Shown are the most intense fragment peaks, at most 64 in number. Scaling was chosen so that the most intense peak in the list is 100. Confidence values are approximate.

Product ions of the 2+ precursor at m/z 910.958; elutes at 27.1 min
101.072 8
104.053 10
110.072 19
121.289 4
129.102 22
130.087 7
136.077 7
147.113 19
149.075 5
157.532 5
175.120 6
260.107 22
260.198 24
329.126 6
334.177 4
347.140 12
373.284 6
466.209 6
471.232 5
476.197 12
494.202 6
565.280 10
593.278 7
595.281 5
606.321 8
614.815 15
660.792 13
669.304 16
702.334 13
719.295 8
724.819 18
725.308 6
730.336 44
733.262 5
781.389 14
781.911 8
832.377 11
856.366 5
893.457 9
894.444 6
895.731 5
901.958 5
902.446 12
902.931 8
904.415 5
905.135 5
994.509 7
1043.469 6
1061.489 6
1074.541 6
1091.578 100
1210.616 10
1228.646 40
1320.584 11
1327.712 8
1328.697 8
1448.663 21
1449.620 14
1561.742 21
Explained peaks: 147.113 (y1 +K); 260.198 (y2 +L); 373.284 (y3 +I); 994.509 (y8); 1091.578 (y9 +P); 1228.646 (y10 +H); 614.815 (y10(2+)); 1327.712 (y11 +V); 260.107 (b2 +MQ); 347.140 (b3 +S); 494.202 (b4 +F); 593.278 (b5 +V); 730.336 (b6 +H); 1043.469 (b9 +PSE); 1320.584 (b11 +NY); 660.792 (b11(2+)); 724.819 (b12(2+) +Q); 129.102 (y1-H2O); 130.087 (y1-NH3); 1074.541 (y9-NH3); 1210.616 (y10-H2O); 329.126 (b3-H2O); 476.197 (b4-H2O); 565.280 (a5); 901.958 (precursor-H2O(2+)); 902.446 (precursor-NH3(2+)); 334.177 (int. SFV); 101.072 (Q immonium); 104.053 (M immonium); 110.072 (H immonium); 136.077 (Y immonium)
Best match: MQSFVHPSENYQILK, probability 99%
Modified residues: none | Molecular formula: C82H125N21O24S | Calculated monoisotopic mass: 1819.8927 Da | Explained intensity: 68% | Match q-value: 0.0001 | From protein: Diguanylate cyclase (GGDEF) domain-containing protein (SAMN02745219_01212, A0A1M6EIT5) | Protein positions: 1-15 | Measured neutral mass: 1819.901 Da | Residues the ladder does not order: M1-Q2, S8-E9, N10-Y11

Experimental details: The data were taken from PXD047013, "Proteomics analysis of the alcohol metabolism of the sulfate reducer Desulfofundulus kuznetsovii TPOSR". The sample derives from Desulfofundulus sp. TPOSR. Recorded for this sample: strain: TPOSR (DSM 110707); genome: GCF_011393055.1; material: cells; treatment: lactate (20 mM) as electron donor; time: mid-exponential phase. Protease: trypsin. Tandem mass spectra were obtained on Orbitrap Exploris 480 by means of HCD fragmentation.